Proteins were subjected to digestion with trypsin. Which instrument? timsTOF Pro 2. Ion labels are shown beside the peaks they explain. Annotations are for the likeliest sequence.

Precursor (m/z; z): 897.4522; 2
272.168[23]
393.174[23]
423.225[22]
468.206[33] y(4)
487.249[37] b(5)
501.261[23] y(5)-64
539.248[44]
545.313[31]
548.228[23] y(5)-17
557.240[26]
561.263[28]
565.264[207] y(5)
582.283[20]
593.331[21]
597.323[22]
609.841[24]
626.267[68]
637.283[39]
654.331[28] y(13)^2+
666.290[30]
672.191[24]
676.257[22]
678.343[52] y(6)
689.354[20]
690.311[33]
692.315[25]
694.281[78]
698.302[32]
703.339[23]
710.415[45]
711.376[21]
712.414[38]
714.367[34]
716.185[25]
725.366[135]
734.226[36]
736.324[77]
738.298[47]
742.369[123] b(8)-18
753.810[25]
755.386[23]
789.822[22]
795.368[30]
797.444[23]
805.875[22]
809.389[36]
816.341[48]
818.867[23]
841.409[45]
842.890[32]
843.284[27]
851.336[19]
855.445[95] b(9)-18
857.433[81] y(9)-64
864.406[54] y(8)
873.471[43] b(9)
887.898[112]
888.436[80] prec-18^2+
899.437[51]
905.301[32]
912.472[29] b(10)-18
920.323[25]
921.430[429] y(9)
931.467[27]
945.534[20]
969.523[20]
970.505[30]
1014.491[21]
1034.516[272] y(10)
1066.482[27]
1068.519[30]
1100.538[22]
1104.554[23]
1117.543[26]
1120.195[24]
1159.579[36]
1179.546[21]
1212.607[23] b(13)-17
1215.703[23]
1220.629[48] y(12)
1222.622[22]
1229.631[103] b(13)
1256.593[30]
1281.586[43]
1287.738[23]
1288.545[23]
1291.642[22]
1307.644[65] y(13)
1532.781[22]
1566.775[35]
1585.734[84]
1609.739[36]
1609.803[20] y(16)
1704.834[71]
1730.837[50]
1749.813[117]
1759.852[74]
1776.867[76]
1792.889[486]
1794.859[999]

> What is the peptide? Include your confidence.
1. LASTNSSVLGADLPSSM[Oxidation]K - secure

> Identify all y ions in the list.
y4, y5, y6, y8, y9, y10, y12, y13 and y16.

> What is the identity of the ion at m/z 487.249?
The ion at m/z 487.249 is b(5), corresponding to the first 5 residues (LASTN), charge 1+.

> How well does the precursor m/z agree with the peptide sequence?
The mass error is +1.2 ppm, as the calculated m/z is 897.4511.